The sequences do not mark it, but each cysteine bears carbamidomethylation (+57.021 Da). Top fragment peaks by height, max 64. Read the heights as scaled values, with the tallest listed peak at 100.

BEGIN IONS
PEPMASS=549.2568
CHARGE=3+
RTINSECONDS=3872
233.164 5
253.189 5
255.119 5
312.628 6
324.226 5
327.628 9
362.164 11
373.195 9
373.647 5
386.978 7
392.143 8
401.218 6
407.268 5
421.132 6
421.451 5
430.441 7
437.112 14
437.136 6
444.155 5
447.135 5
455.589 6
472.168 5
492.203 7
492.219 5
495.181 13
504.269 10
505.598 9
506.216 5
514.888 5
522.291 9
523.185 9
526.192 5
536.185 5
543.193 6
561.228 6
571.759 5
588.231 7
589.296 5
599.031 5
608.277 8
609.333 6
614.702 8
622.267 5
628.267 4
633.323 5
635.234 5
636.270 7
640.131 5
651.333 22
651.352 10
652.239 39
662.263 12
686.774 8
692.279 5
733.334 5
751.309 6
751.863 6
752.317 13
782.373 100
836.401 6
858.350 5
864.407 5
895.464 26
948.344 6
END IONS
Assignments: 407.268 [y3 +FLK]; 522.291 [y4 +D]; 651.333 [y5 +E]; 782.373 [y6 +M]; 895.464 [y7 +L]; 492.219 [b4]; 652.239 [b5 +C]; 751.309 [b6 +V]; 864.407 [b7 +L]; 633.323 [y5-H2O]; 836.401 [a7]; 392.143 [internal EDF]; 437.112 [internal M[Oxidation]EC]; 523.185 [internal MEDF]; 536.185 [internal M[Oxidation]ECV]
Match: SKM[Oxidation]ECVLMEDFLK (prob. 99%)
Formula: C70H116N16O23S3
Calculated monoisotopic mass: 1644.7561 Da
Precursor mass error: -4.6 ppm
Bond coverage: 7 of 12
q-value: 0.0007
Neutral mass: 1644.749 Da
Order not fixed by the main ion series: S1-E4, F11-K13

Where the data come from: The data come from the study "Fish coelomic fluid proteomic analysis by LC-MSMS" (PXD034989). Protease for the digest: trypsin. Which instrument? timsTOF Pro.